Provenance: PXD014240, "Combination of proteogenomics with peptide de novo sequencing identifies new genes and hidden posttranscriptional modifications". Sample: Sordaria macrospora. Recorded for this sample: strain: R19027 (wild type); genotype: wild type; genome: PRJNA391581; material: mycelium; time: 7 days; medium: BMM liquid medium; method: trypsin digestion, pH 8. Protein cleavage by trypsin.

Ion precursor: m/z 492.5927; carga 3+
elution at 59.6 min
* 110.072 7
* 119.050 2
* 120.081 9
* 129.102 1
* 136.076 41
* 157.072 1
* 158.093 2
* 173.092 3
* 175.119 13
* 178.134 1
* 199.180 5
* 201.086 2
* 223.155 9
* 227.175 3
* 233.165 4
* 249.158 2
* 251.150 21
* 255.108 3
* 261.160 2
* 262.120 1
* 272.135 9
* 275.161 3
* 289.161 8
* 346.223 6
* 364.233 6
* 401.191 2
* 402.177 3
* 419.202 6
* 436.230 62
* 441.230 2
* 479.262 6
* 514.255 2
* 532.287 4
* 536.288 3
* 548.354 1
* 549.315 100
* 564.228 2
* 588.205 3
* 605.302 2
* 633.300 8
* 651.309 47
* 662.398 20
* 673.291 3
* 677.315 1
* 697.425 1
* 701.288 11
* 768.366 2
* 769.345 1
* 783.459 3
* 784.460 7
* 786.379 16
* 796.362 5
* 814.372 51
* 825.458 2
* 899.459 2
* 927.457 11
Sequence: HLIDGDYIIFNR
Probability correct: 0.99
Calculated monoisotopic mass: 1474.7569 Da
Share of listed intensity explained: 89%
Neutral mass: 1474.756 Da
Order not fixed by the main ion series: H1-L2
Fragment ions:
- 110.072: Imm-H
- 120.081: Imm-F
- 136.076: Imm-Y
- 158.093: y1-NH3
- 175.119: y1
- 199.180: internal LI-CO
- 223.155: a2
- 227.175: internal LI
- 233.165: internal IF-CO
- 251.150: b2
- 261.160: internal IF
- 262.120: internal FN
- 272.135: y2-NH3
- 275.161: y4 2+
- 289.161: y2
- 346.223: b3-H2O
- 364.233: b3
- 419.202: y3-NH3
- 436.230: y3
- 479.262: b4
- 532.287: y4-NH3
- 536.288: b5
- 549.315: y4
- 633.300: b6-H2O
- 651.309: b6
- 662.398: y5
- 786.379: a7
- 796.362: b7-H2O
- 814.372: b7
- 825.458: y6
- 899.459: a8
- 927.457: b8